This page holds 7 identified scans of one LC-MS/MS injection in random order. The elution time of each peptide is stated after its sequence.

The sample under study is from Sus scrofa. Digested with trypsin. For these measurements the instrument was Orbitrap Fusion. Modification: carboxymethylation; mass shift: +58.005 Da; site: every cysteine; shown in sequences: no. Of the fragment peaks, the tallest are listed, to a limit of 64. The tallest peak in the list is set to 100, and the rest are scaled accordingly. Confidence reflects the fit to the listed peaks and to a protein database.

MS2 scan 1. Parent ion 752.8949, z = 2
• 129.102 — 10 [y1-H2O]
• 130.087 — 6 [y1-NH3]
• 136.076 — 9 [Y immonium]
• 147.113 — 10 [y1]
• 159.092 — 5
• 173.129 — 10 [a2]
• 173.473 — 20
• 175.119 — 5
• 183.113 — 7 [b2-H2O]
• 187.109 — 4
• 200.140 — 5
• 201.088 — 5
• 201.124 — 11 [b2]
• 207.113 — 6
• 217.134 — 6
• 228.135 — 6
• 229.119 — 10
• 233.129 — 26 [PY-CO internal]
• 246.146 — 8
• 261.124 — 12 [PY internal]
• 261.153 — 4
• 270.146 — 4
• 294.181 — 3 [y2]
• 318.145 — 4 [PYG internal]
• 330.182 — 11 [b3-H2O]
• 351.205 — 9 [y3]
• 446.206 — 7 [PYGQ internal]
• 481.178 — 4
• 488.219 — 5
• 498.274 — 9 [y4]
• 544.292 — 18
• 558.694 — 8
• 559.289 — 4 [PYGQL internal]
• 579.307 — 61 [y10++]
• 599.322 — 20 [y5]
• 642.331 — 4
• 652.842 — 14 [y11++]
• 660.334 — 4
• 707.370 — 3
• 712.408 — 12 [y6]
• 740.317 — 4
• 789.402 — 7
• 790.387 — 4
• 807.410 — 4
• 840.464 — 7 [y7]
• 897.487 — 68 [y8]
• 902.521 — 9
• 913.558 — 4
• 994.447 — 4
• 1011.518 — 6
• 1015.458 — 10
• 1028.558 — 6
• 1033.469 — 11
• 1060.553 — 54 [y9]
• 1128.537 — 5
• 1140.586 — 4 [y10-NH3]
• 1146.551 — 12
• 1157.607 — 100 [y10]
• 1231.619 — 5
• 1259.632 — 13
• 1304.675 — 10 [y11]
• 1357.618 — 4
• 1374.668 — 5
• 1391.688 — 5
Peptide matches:
* LSFPYGQLTFGFK - 99%
RT: 111.1 min

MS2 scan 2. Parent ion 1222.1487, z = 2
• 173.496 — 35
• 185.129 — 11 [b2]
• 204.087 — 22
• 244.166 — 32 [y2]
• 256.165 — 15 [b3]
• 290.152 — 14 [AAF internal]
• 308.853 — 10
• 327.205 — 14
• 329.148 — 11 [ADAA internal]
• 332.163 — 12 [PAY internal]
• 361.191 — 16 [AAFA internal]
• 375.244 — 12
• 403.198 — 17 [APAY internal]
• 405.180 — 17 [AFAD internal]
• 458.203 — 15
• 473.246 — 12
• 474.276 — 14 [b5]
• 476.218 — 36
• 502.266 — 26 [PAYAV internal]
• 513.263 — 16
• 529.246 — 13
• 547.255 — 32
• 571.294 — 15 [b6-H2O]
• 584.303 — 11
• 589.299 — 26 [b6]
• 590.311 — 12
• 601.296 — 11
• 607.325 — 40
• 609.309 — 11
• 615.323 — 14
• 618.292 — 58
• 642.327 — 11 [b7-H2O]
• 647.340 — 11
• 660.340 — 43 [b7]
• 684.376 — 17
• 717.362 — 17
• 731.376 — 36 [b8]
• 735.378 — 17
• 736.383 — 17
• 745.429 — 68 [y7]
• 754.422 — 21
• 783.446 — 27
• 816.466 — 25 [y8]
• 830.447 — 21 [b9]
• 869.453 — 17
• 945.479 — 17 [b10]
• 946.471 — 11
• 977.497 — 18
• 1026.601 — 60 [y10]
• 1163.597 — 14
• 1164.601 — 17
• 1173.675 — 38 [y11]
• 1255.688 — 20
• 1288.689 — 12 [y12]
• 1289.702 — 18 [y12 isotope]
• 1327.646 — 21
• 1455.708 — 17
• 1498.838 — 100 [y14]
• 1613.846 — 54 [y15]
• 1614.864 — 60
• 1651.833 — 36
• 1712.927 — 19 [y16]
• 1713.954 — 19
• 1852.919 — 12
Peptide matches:
* IAAFADAAVDPIDFPIAPAYAVPK - 99%
RT: 123.6 min

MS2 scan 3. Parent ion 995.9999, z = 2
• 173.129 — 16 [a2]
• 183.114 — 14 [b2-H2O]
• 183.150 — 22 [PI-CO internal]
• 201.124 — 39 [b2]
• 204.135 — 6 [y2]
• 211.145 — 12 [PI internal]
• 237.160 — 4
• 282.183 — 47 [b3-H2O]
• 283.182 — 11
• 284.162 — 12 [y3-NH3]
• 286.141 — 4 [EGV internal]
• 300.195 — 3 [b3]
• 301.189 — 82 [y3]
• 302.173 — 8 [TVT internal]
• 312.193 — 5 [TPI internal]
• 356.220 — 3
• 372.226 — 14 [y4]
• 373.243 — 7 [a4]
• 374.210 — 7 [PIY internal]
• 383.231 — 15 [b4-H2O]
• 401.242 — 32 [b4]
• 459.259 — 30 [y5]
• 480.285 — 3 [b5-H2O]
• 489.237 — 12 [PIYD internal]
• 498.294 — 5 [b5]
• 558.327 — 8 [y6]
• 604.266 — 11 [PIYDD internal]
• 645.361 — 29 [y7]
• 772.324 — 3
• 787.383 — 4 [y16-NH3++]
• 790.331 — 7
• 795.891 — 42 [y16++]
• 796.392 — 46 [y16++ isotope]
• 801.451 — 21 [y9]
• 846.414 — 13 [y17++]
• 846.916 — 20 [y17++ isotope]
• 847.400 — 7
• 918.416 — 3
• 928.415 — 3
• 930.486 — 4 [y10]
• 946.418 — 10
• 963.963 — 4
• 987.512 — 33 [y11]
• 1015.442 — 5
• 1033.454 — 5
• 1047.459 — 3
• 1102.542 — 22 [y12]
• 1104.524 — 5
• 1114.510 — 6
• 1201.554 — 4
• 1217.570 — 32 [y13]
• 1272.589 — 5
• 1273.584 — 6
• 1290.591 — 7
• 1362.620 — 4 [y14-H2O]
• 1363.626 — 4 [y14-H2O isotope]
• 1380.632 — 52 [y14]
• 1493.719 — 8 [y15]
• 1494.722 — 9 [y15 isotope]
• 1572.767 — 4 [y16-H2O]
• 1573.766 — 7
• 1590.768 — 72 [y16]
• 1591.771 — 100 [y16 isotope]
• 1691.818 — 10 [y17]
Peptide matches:
* VTVTPIYDDGEGVSVSAPGK - 99%
RT: 64.8 min

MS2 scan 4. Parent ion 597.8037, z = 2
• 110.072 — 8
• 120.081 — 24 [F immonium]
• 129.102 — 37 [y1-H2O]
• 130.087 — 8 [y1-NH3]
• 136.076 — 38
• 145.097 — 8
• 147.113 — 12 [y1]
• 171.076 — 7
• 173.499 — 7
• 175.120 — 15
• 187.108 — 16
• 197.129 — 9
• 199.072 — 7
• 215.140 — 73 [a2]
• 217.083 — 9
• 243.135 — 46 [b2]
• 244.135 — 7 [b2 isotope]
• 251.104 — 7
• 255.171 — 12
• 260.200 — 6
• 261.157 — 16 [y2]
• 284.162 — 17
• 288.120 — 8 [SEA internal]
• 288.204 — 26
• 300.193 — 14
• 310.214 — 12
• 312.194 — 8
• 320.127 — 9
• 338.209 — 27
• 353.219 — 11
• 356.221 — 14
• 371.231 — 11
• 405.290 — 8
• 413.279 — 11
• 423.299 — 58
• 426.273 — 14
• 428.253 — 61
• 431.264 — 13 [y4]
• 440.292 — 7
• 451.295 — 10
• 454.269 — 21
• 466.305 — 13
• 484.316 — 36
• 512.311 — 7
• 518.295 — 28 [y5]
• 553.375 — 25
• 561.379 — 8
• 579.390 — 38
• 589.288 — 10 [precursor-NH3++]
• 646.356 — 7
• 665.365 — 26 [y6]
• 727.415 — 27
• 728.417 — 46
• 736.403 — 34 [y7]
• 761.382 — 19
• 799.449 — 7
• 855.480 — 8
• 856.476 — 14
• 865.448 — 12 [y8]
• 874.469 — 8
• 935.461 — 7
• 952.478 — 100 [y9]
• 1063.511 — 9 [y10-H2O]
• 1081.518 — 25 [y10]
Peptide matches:
* IESEAFSGLNK - 99%
RT: 38.1 min

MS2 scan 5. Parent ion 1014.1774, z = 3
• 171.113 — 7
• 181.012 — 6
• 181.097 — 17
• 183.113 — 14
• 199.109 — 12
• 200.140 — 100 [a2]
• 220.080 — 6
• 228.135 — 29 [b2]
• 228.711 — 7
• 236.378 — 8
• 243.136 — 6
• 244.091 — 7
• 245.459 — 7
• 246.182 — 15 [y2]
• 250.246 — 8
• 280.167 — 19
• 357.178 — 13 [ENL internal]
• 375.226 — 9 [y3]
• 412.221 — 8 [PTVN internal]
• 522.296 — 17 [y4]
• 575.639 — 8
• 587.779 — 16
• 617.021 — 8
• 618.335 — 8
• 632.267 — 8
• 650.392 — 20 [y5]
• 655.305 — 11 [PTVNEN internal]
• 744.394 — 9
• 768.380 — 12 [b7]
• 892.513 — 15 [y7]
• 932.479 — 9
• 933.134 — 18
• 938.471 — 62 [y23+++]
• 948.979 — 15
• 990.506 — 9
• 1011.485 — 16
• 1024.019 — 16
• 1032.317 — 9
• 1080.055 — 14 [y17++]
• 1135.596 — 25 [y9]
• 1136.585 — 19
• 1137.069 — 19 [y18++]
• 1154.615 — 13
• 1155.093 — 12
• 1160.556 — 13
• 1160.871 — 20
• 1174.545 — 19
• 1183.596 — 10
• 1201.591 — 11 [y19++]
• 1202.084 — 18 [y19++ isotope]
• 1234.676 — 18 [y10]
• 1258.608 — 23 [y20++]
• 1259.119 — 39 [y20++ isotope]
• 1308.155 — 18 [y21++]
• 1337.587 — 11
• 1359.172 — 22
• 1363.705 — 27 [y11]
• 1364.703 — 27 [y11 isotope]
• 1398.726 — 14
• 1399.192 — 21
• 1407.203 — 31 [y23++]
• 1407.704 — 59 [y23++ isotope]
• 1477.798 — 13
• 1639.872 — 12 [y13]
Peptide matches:
* NIPTVNENLENYYLEVNELEKFEVK - 99%
RT: 114.9 min

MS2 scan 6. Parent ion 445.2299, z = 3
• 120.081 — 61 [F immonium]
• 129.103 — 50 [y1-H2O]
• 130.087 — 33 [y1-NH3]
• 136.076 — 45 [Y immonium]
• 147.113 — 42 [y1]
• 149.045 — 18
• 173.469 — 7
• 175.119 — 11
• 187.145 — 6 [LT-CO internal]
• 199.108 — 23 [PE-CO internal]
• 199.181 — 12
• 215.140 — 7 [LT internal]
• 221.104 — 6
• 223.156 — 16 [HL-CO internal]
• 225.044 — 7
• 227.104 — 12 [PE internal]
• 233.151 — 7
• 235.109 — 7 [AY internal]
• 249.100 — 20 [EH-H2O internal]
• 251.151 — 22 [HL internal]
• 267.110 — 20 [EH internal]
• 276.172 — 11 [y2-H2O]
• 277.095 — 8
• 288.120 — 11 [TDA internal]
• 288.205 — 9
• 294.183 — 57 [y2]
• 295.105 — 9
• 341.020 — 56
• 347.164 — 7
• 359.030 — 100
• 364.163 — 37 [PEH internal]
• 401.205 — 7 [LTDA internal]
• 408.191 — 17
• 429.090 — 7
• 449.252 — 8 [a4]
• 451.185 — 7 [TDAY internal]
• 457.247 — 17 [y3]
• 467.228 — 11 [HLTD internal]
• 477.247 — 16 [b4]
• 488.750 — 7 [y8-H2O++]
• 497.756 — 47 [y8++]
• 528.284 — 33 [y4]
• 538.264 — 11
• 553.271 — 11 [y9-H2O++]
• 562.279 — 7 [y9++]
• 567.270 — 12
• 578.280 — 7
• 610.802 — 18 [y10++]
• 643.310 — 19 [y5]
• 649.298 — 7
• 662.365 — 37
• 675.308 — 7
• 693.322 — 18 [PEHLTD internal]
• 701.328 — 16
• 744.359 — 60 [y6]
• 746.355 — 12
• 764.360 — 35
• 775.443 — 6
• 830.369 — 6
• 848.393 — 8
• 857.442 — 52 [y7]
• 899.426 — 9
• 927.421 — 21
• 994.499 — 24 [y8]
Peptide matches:
* IPEHLTDAYFK - 99%
RT: 48.8 min

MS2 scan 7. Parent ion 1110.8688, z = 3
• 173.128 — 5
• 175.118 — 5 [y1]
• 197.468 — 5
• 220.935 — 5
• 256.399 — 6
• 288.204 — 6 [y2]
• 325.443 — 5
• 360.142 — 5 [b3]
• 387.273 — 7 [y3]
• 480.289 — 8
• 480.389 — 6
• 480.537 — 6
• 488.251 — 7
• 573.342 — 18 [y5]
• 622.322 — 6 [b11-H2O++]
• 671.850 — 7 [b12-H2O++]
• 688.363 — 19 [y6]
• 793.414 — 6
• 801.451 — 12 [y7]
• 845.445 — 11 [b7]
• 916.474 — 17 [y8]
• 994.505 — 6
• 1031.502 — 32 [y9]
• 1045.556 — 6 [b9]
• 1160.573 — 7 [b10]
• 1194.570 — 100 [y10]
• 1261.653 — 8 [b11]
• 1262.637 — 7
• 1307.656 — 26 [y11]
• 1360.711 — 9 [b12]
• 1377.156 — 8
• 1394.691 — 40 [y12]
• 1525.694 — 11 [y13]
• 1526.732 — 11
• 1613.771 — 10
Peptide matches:
* TEEKPIFSLDTVASAESMSIYDDIDADVLR - 99%
RT: 129.6 min